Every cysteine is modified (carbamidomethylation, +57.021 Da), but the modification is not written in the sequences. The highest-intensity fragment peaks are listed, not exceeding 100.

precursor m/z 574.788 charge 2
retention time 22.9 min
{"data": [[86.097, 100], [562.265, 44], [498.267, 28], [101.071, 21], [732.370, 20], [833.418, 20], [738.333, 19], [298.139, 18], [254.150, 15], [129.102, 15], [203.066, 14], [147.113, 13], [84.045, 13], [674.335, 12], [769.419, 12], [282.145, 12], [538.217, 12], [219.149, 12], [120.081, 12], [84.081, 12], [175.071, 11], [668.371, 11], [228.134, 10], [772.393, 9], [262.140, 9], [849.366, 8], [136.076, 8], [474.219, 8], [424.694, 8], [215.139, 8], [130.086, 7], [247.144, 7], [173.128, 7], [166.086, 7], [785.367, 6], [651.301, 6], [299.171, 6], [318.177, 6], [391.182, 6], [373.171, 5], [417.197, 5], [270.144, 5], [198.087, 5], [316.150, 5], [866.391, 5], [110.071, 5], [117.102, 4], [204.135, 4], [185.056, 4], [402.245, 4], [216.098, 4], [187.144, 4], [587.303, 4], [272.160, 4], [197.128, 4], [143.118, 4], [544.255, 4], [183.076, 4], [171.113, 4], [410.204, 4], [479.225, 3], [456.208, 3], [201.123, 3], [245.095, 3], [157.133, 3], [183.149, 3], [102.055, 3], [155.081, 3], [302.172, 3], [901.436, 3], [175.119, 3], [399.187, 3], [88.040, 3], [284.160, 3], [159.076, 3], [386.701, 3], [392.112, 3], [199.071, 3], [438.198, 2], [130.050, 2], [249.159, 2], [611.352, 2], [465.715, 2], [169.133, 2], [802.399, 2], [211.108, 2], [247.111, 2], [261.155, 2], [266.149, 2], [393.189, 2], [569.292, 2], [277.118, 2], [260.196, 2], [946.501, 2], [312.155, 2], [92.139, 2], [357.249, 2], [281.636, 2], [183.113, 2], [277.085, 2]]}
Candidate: N[Deamidated]SLTGLPM[Oxidation]GGGK
Probability: 98%
PTMs: deamidation on N1 and oxidation on M8; Elemental formula: C47H81N13O18S; Monoisotopic mass: 1147.5543 Da; Cleavages seen: 9 of 11; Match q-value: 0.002; Protein match: Glutamate dehydrogenase (Cthe_0374, A3DCD3); Location: 114-125; Species: Acetivibrio thermocellus; Precursor neutral mass: 1147.561 Da
Peak labels: {"147.113": "y1", "204.135": "y2", "261.155": "y3", "318.177": "y4", "562.265": "y6", "281.636": "y6++", "732.370": "y8", "833.418": "y9", "946.501": "y10", "203.066": "b2", "316.150": "b3", "417.197": "b4", "474.219": "b5", "587.303": "b6", "129.102": "y1-H2O", "130.086": "y1-NH3", "498.267": "y6-CH4SO", "611.352": "y7-CH4SO", "668.371": "y8-CH4SO", "769.419": "y9-CH4SO", "185.056": "b2-H2O", "298.139": "b3-H2O", "399.187": "b4-H2O", "456.208": "b5-H2O", "569.292": "b6-H2O", "88.040": "a1", "175.071": "a2", "254.150": "internal LTG-H2O", "272.160": "internal LTG", "284.160": "internal SLT-H2O", "302.172": "internal SLT", "84.081": "immonium K-NH3", "86.097": "immonium L/I"}

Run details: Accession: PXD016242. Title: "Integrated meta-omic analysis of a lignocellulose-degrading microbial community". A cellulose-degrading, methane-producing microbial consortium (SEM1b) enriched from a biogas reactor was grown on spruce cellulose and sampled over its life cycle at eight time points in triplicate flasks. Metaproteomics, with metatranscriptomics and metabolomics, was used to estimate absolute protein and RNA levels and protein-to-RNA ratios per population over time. Sample details: organism: SEM1b microbial consortium (Ruminiclostridium thermocellum, Coprothermobacter proteolyticus, Methanothermobacter thermautotrophicus and others); material: cells from culture; medium: spruce cellulose medium; time: 23 h. Digestion: trypsin. Fragmentation by HCD; spectra measured on Q Exactive.